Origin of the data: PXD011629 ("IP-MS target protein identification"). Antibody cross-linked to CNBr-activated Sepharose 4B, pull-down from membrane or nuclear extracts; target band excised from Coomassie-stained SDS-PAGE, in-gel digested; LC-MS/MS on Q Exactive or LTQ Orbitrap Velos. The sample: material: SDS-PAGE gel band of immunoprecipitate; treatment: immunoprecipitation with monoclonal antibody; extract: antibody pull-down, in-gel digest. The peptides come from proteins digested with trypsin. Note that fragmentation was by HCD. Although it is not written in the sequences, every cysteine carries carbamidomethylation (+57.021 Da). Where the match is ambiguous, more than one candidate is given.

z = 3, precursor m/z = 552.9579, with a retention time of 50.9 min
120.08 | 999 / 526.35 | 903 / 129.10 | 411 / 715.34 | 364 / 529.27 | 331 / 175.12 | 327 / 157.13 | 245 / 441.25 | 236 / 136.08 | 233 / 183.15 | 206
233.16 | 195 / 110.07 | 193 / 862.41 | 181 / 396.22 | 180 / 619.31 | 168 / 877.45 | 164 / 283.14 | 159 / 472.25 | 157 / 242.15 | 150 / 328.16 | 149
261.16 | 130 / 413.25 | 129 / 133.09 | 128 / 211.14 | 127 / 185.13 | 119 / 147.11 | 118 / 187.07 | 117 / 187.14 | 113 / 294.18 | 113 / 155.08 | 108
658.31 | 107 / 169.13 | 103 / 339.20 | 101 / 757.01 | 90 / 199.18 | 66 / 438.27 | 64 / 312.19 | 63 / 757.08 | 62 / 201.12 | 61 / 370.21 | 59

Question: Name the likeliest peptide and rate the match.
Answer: ALGEPITLFGEGPAER
Probability: 99%

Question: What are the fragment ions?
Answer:
| m/z | ion |
|---|---|
| 120.08 | imm(F) |
| 157.13 | a2 |
| 175.12 | y1 |
| 185.13 | b2 |
| 242.15 | b3 |
| 294.18 | internal PIT-H2O |
| 312.19 | internal PIT |
| 472.25 | y4 |
| 529.27 | y5 |
| 658.31 | y6 |
| 715.34 | y7 |
| 862.41 | y8 |